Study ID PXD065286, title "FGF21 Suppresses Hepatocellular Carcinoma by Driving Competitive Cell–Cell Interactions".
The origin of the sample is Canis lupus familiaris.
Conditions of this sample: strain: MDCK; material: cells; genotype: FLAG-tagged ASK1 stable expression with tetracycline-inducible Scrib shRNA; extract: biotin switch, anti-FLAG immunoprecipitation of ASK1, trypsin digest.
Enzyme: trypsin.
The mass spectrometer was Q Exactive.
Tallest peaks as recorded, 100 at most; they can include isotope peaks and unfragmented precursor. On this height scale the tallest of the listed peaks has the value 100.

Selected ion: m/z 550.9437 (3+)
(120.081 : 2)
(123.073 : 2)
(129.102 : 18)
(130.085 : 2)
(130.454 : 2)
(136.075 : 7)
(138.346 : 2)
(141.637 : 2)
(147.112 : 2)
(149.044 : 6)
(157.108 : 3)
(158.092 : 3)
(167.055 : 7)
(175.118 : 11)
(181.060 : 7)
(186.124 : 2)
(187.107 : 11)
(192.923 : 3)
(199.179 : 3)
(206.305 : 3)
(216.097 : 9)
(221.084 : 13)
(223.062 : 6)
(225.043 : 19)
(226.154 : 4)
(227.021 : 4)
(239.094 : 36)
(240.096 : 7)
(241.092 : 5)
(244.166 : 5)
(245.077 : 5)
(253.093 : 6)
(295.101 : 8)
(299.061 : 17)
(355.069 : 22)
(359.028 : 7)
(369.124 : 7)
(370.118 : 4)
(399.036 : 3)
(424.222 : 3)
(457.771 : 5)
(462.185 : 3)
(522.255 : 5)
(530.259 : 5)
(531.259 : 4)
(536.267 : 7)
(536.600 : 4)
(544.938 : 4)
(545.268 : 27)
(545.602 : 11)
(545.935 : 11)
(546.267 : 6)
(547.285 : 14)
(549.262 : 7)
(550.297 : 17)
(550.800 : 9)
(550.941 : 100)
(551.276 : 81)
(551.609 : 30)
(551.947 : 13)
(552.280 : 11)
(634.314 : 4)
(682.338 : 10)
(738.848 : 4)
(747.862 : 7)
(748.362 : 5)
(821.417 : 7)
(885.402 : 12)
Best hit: RMFGGPGTGSRPSSTR
P(correct): 90%
Calculated mass: 1649.8056 Da | Share of listed intensity explained: 52% | Backbone bonds with an ion: 6 of 15 | Measured neutral mass: 1649.809 Da
Explained peaks: p+++ = 550.941; p+++ isotope = 551.276; p+++ 2nd isotope = 551.609; p-NH3+++ = 545.268; y5 = 547.285; p+++ 3rd isotope = 551.947; p-NH3+++ 2nd isotope = 545.935; p-NH3+++ isotope = 545.602; y1 = 175.118; y14++ = 682.338; internal-GTG = 216.097; b5 = 549.262; y15++ = 747.862; p-NH3+++ 3rd isotope = 546.267; y15++ isotope = 748.362; y5-NH3 = 530.259; p-H2O+++ = 544.938; b15++ = 738.848; y8++ = 424.222; y1-NH3 = 158.092; y1-H2O = 157.108; Imm-F = 120.081